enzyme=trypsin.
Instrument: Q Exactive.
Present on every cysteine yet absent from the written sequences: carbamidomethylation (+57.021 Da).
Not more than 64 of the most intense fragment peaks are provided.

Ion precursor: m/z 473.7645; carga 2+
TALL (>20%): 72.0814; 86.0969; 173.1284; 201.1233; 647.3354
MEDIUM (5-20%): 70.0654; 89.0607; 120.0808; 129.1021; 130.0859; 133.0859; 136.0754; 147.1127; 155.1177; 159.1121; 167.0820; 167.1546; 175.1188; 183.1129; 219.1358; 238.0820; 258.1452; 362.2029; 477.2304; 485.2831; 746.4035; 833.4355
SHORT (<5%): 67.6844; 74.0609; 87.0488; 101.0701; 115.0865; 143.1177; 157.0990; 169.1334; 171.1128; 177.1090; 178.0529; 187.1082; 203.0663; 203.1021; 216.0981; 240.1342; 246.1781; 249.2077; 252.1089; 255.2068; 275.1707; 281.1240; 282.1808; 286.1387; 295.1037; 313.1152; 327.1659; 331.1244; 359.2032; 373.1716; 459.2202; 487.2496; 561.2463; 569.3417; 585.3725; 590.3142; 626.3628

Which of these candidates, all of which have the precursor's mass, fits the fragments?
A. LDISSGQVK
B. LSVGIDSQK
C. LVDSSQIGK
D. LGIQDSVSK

B, that is, LSVGIDSQK.

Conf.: 0.99
Peak annotations:
imm. V	72.0814
imm. L/I	86.0969
imm. Q	101.0701
y1-H2O	129.1021
y1-NH3	130.0859
int(GI-CO)	143.1177
y1	147.1127
int(VG)	157.0990
int(SV-CO)	159.1121
int(GI)	171.1128
a2	173.1284
b2-H2O	183.1129
int(SV)	187.1082
b2	201.1233
int(DS)	203.0663
int(SQ)	216.0981
y2-NH3	258.1452
y2	275.1707
b3-H2O	282.1808
int(GID)	286.1387
int(DSQ-H2O)	313.1152
int(DSQ)	331.1244
y3	362.2029
int(GIDS)	373.1716
y4-H2O	459.2202
y4	477.2304
y5	590.3142
y6	647.3354
y7	746.4035
y8	833.4355